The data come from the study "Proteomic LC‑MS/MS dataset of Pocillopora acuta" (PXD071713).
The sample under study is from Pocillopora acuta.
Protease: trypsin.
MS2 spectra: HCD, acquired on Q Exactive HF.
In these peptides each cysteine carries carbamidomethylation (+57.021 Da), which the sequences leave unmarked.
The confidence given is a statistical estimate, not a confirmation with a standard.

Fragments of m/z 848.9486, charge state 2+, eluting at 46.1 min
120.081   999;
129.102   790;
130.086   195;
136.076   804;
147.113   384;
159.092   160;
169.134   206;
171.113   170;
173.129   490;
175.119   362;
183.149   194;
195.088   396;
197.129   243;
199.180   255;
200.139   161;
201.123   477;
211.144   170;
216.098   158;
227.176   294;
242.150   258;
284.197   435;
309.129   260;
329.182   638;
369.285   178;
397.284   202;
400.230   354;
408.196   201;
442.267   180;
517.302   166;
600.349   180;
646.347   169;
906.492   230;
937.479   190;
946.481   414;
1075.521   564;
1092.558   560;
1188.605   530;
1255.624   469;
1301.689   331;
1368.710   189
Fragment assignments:
* 120.081 = imm(F)
* 129.102 = y1-H2O
* 130.086 = y1-NH3
* 136.076 = imm(Y)
* 147.113 = y1
* 173.129 = a2
* 201.123 = b2
* 242.150 = internal LQ
* 329.182 = b3
* 442.267 = b4
* 517.302 = y4
* 646.347 = y5
* 906.492 = y7
* 1075.521 = y9-NH3
* 1092.558 = y9
* 1255.624 = y10
* 1368.710 = y11
Ranked matches: {"SLQLYGEFLEQIEK": "90%"}
Elemental formula: C78H121N17O25; Calculated monoisotopic mass: 1695.8720 Da; Protein: Dystonin (pdam_00009389, A0A3M6TLA7); Residues: 5514-5527; Neutral mass: 1695.883 Da
Another precursor seems to contribute: LLGLLLECSVSLPQR/2 at m/z 849.49, with y1 175.119, b2 227.176, b3 284.197, b4 397.284, y3 400.230, y5 600.349, y8 946.481, y10 1188.605, y11 1301.689